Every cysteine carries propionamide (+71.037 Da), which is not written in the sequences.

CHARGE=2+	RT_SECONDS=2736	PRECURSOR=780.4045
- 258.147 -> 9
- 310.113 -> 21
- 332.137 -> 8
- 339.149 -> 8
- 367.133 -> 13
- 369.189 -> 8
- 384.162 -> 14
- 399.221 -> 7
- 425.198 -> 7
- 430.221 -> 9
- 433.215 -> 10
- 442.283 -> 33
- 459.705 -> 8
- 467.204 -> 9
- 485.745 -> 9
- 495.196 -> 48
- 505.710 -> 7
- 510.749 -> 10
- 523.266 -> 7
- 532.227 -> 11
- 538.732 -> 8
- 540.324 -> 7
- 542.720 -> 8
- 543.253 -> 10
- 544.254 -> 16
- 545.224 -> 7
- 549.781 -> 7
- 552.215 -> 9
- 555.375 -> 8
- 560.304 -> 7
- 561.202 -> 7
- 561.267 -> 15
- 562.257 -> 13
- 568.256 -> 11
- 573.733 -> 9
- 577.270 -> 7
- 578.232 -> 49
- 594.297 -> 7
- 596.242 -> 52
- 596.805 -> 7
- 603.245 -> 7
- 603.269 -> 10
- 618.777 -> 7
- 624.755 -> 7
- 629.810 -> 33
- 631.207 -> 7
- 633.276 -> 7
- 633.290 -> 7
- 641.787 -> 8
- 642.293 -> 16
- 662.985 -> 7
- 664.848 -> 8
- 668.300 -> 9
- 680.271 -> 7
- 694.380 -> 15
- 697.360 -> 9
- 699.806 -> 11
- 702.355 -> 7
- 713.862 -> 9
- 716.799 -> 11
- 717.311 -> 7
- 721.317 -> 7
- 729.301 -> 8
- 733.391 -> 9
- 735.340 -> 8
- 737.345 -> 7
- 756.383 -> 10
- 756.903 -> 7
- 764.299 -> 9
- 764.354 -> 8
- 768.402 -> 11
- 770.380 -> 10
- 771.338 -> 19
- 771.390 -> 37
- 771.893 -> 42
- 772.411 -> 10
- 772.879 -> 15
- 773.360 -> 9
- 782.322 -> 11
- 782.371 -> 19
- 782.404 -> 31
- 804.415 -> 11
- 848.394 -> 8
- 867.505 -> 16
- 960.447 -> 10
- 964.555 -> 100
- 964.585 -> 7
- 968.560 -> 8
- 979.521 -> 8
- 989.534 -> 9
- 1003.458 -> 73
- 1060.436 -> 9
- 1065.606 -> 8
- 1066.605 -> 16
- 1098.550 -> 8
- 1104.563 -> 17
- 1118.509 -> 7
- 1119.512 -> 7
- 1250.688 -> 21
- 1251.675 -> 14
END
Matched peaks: {"y4": 442.283, "y9": 867.505, "y10 +P": 964.555, "y11 +T": 1065.606, "y13 +GQ": 1250.688, "y14 2+ +H": 694.380, "b3 +GS[Formyl]H": 310.113, "b4 +G": 367.133, "b5 +Q": 495.196, "b6 +T": 596.242, "b12": 1118.509, "b6-H2O": 578.232, "p-H2O 2+": 771.390, "p-NH3 2+": 771.893, "b12 13C": 1119.512}
Best candidate: GS[Formyl]HGQTPSPGALPLGR
How sure: 25%
Alternatives: [Formyl]-GSHGQTPSPGALPLGR (15%); other (60%)
These differ only in where the modification sits.
Observed mass: 1558.794 Da

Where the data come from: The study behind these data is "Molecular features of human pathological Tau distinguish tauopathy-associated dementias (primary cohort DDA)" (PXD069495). The specimen is from Homo sapiens. Recorded for this sample: material: cerebral cortex; clinical group: Alzheimer disease; extract: sarkosyl-insoluble fraction. The peptides result from digestion with trypsin. The instrument in this experiment was timsTOF Pro.